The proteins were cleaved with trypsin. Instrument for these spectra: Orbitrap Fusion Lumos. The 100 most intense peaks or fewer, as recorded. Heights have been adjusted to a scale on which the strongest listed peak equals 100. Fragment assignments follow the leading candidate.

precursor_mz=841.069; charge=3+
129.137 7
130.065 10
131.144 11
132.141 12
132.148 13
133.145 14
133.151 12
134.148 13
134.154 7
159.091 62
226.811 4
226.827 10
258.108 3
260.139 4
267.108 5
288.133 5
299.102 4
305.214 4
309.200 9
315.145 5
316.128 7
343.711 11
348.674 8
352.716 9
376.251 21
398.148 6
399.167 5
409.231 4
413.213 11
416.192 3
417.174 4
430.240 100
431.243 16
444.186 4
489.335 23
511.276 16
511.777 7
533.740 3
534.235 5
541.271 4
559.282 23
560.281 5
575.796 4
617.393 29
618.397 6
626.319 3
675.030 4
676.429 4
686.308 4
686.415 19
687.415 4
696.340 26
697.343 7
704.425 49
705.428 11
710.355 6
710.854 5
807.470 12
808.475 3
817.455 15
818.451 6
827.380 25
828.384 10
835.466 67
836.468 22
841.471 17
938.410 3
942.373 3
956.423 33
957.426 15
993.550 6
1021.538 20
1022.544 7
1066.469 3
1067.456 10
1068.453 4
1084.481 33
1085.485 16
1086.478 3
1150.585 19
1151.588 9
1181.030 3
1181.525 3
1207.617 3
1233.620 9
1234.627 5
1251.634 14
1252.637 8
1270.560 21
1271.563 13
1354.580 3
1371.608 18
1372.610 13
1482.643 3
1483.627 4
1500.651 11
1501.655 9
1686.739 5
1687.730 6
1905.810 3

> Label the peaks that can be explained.
y4: 430.240
y5 +E: 559.282
y6 +H: 696.340
y6(2+): 348.674
y7 +M: 827.380
y8 +E: 956.423
y9 +Q: 1084.481
y10 +W: 1270.560
y11 +T: 1371.608
y11(2+): 686.308
y12 +E: 1500.651
y13 +W: 1686.739
b1 +(tmtpro)-A: 376.251
b2 +L: 489.335
b3 +Q: 617.393
b4 +S: 704.425
b5 +M: 835.466
b6 +W: 1021.538
b7 +E: 1150.585
b8 +T: 1251.634
y4-NH3: 413.213
y5-H2O: 541.271
y8-H2O: 938.410
y9-H2O: 1066.469
y9-NH3: 1067.456
y9-H2O(2+): 533.740
y9-NH3(2+): 534.235
y11-NH3: 1354.580
y12-H2O: 1482.643
y12-NH3: 1483.627
b4-H2O: 686.415
b5-H2O: 817.455
b8-H2O: 1233.620
a4: 676.429
a5: 807.470
a6: 993.550
int. QE: 258.108
int. TW-CO: 260.139
int. HE: 267.108
int. TW: 288.133
int. WQ: 315.145
int. WE: 316.128
int. EMH: 398.148
int. WET-H2O: 399.167
int. TWQ: 416.192
int. WET: 417.174
int. WQE: 444.186
Imm-W: 159.091
intact tag: 305.214
reporter ion: 129.137
reporter ion: 131.144
reporter ion: 132.141
reporter ion: 132.148
reporter ion: 133.145
reporter ion: 133.151
reporter ion: 134.148
reporter ion: 134.154
y4 iso1: 431.243
y5 iso1: 560.281
b3 iso1: 618.397
b4-H2O iso1: 687.415
y6 iso1: 697.343
b4 iso1: 705.428
a5 iso1: 808.475
y7 iso1: 828.384
b5 iso1: 836.468
y8 iso1: 957.426
b6 iso1: 1022.544
y9-NH3 iso1: 1068.453
y9 iso1: 1085.485
b7 iso1: 1151.588
b8-H2O iso1: 1234.627
b8 iso1: 1252.637
y10 iso1: 1271.563
y11 iso1: 1372.610
y12 iso1: 1501.655
y13 iso1: 1687.730

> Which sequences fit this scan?
(tmtpro)-ALQSMWETWQEMHEPGTR
Confidence: 0.99